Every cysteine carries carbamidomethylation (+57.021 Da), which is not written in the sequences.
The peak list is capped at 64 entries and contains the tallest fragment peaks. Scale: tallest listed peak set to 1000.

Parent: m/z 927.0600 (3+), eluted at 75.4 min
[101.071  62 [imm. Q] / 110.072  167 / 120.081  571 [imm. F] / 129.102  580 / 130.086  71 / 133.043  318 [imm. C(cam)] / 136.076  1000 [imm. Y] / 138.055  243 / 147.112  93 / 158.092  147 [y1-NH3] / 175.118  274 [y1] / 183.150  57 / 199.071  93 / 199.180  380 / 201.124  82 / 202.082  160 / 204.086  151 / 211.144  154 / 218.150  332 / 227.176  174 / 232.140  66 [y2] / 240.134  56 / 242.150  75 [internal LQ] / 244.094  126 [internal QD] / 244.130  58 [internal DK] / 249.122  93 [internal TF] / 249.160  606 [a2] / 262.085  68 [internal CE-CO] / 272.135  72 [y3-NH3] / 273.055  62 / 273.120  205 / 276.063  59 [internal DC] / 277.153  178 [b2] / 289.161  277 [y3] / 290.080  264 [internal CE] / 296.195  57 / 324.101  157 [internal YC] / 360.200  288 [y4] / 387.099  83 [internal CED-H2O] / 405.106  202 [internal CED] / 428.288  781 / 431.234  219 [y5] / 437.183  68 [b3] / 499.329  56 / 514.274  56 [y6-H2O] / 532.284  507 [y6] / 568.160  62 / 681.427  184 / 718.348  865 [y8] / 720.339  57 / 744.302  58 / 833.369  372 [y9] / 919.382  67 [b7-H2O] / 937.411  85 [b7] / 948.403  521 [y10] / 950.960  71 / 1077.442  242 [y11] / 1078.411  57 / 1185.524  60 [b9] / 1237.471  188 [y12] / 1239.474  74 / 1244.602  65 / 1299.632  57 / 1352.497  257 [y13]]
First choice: IYCEDKQTFLQDCEDDGETAAGGR with an M+1 precursor
Match confidence: fairly confident
Other contenders: none
Formula: C113H172N32O46S2 | Theoretical neutral mass: 2777.1545 Da | Explained intensity: 65% | Cleavages seen: 16 of 23 | Taxon: Homo sapiens | Measured neutral mass: 2778.158 Da (M+1 peak) | Stretches of unproven order: I1-Y2, E4-Q7, T8-F9, L10-Q11, G17-E18

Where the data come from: Sample source (organism): Homo sapiens. Systematic proteome study of the inflammatory response of primary human endothelial cells and fibroblasts stimulated with interleukin 1-beta, with cells fractionated into secreted, cytoplasmic and nuclear proteins. This dataset holds the cytoplasmic fraction of stimulated umbilical vein endothelial cells only; unstimulated controls are in a separate dataset. Sample conditions: strain: HUVEC (primary human umbilical vein endothelial cells); material: endothelial cells; treatment: interleukin 1-beta; extract: cytoplasmic fraction; method: Q Exactive, data-dependent acquisition, label-free. Digestion enzyme: trypsin. Ion dissociation was performed by HCD.